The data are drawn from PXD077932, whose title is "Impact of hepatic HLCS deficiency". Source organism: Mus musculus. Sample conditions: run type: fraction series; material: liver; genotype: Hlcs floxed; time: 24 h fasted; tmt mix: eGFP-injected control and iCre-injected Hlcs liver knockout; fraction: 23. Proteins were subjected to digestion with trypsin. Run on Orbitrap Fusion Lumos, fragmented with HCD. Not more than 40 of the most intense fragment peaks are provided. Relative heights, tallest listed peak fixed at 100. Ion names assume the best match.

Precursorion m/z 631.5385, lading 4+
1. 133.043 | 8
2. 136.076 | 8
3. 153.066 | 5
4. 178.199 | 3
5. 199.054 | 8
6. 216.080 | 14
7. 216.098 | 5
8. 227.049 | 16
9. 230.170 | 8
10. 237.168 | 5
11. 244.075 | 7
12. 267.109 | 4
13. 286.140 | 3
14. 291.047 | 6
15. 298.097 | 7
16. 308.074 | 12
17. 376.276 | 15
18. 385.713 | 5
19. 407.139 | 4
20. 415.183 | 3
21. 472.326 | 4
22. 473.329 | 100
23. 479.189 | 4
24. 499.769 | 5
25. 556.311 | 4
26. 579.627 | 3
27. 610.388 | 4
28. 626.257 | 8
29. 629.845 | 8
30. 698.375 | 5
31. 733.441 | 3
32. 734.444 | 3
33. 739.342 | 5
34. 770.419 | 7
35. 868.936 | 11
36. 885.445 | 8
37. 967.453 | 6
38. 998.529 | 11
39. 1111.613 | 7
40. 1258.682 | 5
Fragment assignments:
ion	m/z
y1 +K[+229.1629]	376.276
y2 +P	473.329
y2^2	237.168
y3 +H	610.388
y4 +C[+57.0215]	770.419
y4^2	385.713
y5 +D	885.445
y6 +L	998.529
y6^2	499.769
y7 +I	1111.613
y7^2	556.311
y8 +F	1258.682
y8^2	629.845
y9^2 +H	698.375
y12^2 +PDE	868.936
y12^3	579.627
b2 +C[+57.0215]M[+15.9949]	308.074
b2-CH4SO	244.075
b3-CH4SO	407.139
a1	133.043
internal TN	216.098
internal EH	267.109
internal C[+57.0215]H	298.097
internal PDEH	479.189
internal PDEHF	626.257
internal PDEHFI	739.342
imm. Y	136.076
cleaved tag	230.170
Peptide: C[+57.0215]M[+15.9949]YTNTPDEHFILDC[+57.0215]HPK[+229.1629] (confidence 99%)
Mods: carbamidomethylation on C1, oxidation on M2, carbamidomethylation on C15 and a TMT 6/10/11-plex tag on K18
Calculated monoisotopic mass: 2522.1231 Da
Bond coverage: 11 of 17
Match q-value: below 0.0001
Observed mass: 2522.125 Da
Order not fixed by the main ion series: C1-M2, Y3-T6, P7-E9